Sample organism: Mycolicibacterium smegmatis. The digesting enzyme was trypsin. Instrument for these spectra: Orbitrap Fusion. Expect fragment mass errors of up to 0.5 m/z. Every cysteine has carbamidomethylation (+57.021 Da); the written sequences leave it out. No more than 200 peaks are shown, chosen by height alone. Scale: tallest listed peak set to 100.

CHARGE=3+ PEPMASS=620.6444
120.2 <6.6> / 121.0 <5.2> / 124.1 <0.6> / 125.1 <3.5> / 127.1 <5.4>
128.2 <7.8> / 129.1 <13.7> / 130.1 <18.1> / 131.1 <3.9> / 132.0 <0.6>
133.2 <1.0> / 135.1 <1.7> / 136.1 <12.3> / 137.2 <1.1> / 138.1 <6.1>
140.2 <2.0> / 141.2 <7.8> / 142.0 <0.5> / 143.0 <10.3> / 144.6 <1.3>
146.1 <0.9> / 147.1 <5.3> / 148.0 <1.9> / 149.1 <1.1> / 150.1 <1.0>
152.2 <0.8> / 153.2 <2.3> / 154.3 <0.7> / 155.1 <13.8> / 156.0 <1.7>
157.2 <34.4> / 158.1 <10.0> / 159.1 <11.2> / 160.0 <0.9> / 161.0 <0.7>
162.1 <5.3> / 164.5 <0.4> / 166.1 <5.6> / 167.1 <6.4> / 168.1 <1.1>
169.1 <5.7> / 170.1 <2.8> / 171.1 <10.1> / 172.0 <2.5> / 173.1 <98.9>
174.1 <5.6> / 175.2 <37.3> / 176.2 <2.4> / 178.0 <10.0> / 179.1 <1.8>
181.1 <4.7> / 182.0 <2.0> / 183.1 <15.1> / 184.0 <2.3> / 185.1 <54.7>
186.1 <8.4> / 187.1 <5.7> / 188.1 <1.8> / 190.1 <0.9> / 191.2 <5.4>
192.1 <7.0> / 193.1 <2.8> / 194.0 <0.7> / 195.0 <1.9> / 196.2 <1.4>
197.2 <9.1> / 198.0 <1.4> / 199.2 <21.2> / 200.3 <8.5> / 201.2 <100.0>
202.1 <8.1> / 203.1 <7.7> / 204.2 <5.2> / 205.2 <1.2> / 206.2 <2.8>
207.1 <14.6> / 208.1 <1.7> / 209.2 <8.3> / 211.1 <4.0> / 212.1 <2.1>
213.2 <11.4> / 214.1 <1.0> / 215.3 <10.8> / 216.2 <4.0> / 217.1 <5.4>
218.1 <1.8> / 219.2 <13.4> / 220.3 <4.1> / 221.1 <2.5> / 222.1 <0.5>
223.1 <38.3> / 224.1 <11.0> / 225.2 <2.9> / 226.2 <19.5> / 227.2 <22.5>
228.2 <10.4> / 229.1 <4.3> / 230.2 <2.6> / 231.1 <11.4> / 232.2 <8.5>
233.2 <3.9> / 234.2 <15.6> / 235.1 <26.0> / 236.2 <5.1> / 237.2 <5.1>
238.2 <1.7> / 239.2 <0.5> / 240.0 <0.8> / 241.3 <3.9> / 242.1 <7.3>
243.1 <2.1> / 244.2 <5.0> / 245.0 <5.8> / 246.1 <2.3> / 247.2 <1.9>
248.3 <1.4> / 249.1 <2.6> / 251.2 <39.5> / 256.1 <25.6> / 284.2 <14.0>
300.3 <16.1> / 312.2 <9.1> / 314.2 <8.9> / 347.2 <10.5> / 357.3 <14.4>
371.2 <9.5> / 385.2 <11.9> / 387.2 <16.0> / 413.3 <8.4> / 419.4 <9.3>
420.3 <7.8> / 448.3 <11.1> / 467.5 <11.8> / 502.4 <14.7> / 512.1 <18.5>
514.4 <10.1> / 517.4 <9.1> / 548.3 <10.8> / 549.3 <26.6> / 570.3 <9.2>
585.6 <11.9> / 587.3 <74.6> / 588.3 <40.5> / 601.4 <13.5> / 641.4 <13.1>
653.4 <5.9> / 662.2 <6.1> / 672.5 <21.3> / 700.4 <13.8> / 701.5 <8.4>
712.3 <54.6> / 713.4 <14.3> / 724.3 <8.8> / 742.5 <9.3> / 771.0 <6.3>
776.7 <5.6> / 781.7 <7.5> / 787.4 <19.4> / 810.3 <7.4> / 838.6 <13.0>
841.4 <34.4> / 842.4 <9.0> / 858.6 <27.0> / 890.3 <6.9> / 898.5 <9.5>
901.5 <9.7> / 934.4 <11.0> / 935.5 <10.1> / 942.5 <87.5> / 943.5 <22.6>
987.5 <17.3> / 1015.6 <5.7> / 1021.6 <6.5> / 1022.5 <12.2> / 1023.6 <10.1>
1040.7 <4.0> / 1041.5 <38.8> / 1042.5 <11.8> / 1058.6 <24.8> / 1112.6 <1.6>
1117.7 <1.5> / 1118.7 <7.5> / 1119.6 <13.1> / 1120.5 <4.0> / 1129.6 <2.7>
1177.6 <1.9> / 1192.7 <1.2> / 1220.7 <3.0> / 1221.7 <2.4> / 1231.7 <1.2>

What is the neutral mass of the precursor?
With 1.00728 as the proton mass, (m/z − 1.00728) × 3 = 1858.911 Da.

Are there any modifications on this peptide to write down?
None to report.

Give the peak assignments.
[(587.3, "y4"), (251.2, "b2"), (223.1, "a2"), (175.2, "y1"), (157.2, "y1-18"), (512.1, "b4 or b9^2"), (183.1, "b3^2"), (700.4, "y5"), (641.4, "b5"), (159.1, "imm(W)"), (934.4, "y7"), (347.2, "b3-18"), (742.5, "b6"), (570.3, "y4-17"), (724.3, "b6-18"), (1118.7, "y9"), (120.2, "imm(F)"), (1021.6, "y8")]

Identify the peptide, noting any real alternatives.
HLNFETPSPHIPWER - very high, 99%

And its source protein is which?
Polyketide synthase (pks, Q3L885), residues 384 to 398.

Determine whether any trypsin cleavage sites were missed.
It has none.